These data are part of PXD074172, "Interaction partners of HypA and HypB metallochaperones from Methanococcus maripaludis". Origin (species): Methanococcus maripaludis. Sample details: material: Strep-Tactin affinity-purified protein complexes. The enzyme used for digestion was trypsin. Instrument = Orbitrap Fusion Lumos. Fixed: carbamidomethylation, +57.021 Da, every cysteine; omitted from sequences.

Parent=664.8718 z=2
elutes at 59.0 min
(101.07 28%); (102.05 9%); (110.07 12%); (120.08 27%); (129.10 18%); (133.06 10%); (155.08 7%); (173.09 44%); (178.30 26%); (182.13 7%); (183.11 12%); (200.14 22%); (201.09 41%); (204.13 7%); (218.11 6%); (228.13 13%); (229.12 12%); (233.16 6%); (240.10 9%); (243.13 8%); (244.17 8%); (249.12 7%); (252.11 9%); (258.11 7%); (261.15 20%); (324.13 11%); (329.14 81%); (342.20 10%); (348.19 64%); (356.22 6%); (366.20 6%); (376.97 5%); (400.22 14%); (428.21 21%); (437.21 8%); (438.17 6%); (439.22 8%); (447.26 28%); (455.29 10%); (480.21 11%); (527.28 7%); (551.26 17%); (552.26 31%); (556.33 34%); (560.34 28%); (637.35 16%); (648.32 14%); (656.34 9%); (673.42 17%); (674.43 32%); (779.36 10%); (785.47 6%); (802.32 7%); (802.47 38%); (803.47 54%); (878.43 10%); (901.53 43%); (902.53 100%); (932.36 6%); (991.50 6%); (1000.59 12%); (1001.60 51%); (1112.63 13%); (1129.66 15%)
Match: AEQVVEILVSGGK (prob. 99%)
Modified residues: none
Precursor error: -4.3 ppm
Share of listed intensity explained: 44%
Cleavages seen: 10 of 12
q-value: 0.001
Taxon: Methanococcus maripaludis
Observed mass: 1327.729 Da
Peak assignments: 204.13 y2 | 261.15 y3 | 348.19 y4 | 447.26 y5 | 560.34 y6 | 673.42 y7 | 802.47 y8 | 901.53 y9 | 1000.59 y10 | 201.09 b2 | 329.14 b3 | 428.21 b4 | 527.28 b5 | 129.10 y1-H2O | 173.09 a2 | 400.22 a4 | 342.20 internal VEI | 356.22 internal EIL | 455.29 internal VEIL | 101.07 imm Q | 102.05 imm E